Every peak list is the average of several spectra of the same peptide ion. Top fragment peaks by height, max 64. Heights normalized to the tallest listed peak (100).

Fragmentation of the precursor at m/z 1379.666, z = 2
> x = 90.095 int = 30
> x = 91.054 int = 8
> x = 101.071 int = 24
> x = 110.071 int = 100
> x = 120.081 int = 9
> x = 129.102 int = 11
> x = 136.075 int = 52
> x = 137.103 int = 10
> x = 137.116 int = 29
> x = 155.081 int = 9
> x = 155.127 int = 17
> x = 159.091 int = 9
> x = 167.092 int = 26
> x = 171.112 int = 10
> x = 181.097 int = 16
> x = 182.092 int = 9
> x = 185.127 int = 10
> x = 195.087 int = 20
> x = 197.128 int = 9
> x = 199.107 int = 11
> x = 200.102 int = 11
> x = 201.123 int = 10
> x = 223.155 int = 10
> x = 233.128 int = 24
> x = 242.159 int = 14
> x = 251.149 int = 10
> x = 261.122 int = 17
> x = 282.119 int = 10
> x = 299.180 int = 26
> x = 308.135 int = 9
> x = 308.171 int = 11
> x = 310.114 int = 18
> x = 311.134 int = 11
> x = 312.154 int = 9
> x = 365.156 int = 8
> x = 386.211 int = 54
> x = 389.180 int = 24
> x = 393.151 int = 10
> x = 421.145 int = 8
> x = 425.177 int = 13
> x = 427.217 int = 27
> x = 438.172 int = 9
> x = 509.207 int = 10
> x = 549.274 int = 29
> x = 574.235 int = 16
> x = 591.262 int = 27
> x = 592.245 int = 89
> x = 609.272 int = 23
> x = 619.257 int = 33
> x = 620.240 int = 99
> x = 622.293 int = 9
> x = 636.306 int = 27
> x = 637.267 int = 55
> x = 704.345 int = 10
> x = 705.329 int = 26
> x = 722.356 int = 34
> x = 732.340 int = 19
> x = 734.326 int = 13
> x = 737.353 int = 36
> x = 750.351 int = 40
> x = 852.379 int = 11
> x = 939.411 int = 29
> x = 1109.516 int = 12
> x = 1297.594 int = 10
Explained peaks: {"155.127": "y1 +K(+8.01)", "242.159": "y2 +S", "299.180": "y3 +G", "386.211": "y4 +S", "549.274": "y5 +Y", "636.306": "y6 +S", "737.353": "y7 +T", "852.379": "y8 +D", "939.411": "y9 +S", "1109.516": "y11 +GI", "1297.594": "y13 +ST", "200.102": "b2 +QA", "637.267": "b6", "750.351": "b7 +L", "137.116": "y1-H2O", "182.092": "b2-H2O", "311.134": "b3-NH3", "425.177": "b4-H2O", "619.257": "b6-H2O", "620.240": "b6-NH3", "732.340": "b7-H2O", "722.356": "b14-H2O(2+)", "101.071": "a1", "609.272": "a6", "167.092": "internal-GH-CO", "171.112": "internal-GI", "181.097": "internal-PT-H2O", "195.087": "internal-GH", "199.107": "internal-PT", "201.123": "internal-IS", "223.155": "internal-HL-CO", "251.149": "internal-HL", "308.171": "internal-GHL", "310.114": "internal-DGH", "427.217": "internal-PTLD", "438.172": "internal-QDGH", "110.071": "immonium H", "136.075": "immonium Y"}
Top hit: QAQDGHLPTLDLTASTGISDTSYSGSK(+8.01)
Posterior probability: 0.99
Molecular formula: C109[13C]6H184N30[15N]2O46
Calculated mass: 2757.3184 Da
Backbone bonds with an ion: 14 of 26

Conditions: The sample analysed here came from Escherichia coli. The spectra were recorded with HCD fragmentation.